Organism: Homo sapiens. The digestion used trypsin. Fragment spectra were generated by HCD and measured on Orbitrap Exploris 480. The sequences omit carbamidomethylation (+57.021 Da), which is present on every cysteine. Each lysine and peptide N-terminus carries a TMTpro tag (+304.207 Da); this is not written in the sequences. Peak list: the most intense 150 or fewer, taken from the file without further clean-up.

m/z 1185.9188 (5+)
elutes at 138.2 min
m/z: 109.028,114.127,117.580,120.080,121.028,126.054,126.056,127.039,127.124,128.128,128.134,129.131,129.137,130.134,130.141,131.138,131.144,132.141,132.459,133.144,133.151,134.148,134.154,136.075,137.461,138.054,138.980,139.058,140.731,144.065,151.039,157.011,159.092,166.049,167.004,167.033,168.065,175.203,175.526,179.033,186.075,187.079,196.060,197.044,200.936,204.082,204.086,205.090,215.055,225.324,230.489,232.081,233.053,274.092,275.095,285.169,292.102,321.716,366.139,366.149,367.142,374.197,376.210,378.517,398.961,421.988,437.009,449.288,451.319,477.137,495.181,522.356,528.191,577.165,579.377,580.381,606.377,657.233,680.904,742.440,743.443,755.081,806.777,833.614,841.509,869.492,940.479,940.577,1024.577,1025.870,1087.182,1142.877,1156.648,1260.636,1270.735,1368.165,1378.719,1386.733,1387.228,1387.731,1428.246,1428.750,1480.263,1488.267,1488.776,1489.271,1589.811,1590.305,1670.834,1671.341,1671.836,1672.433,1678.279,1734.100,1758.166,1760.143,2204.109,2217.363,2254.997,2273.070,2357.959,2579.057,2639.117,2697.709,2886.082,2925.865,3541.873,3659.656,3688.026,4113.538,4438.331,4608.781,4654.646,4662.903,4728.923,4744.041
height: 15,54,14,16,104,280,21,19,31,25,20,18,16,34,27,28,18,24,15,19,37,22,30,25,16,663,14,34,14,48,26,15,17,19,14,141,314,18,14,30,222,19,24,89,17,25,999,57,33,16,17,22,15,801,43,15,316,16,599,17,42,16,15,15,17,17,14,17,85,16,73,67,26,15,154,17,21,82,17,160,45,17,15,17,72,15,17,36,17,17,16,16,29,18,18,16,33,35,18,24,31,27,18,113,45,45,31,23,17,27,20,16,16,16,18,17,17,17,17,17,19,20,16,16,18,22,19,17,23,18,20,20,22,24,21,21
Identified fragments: 451.319 -> y1 +K | 522.356 -> y2 +A | 579.377 -> y3 +G | 742.440 -> y4 +Y | 841.509 -> y5 +V | 940.577 -> y6 +V | 1156.648 -> y8 +SE | 606.377 -> b3 +SIT | 1260.636 -> b8 | 138.054 -> HexNAc fragment | 144.065 -> HexNAc fragment | 168.065 -> HexNAc-2H2O | 186.075 -> HexNAc-H2O | 204.086 -> HexNAc | 274.092 -> NeuAc-H2O | 292.102 -> NeuAc | 366.139 -> HexHexNAc | 528.191 -> Hex2HexNAc | 657.233 -> HexHexNAcNeuAc | 1386.733 -> Y0²⁺ | 1488.267 -> Y1²⁺ | 1589.811 -> Y2²⁺ | 1670.834 -> Y3²⁺ | 120.080 -> F immonium | 136.075 -> Y immonium | 127.124 -> tag reporter | 128.128 -> tag reporter | 128.134 -> tag reporter | 129.131 -> tag reporter | 129.137 -> tag reporter | 130.134 -> tag reporter | 130.141 -> tag reporter | 131.138 -> tag reporter | 131.144 -> tag reporter | 132.141 -> tag reporter | 133.144 -> tag reporter | 133.151 -> tag reporter | 134.148 -> tag reporter | 134.154 -> tag reporter | 139.058 -> HexNAc fragment isotope | 187.079 -> HexNAc-H2O isotope | 205.090 -> HexNAc isotope | 275.095 -> NeuAc-H2O isotope | 367.142 -> HexHexNAc isotope | 580.381 -> y3 isotope | 743.443 -> y4 isotope | 1387.228 -> Y0²⁺ isotope | 1387.731 -> Y0²⁺ 2nd isotope | 1488.776 -> Y1²⁺ isotope | 1489.271 -> Y1²⁺ 2nd isotope | 1590.305 -> Y2²⁺ isotope | 1671.341 -> Y3²⁺ isotope | 1671.836 -> Y3²⁺ 2nd isotope
Top candidate: SITFN(HexNAc5Hex6NeuAc4)ETYQDISEVVYGAK as its M+1 isotope (strong)
Mods: an N-glycan of composition HexNAc5Hex6NeuAc4 on N5 | Formula: C233[13C]14H389N33[15N]4O127 | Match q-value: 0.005 | Source protein: Antithrombin-III (SERPINC1, P41361) | Position in protein: 184-202 | Organism: Bos taurus | Measured neutral mass: 5924.558 Da (M+1 peak) | Order not shown by the fragments: S1-T3, F4-Y8, Q9-I11, S12-E13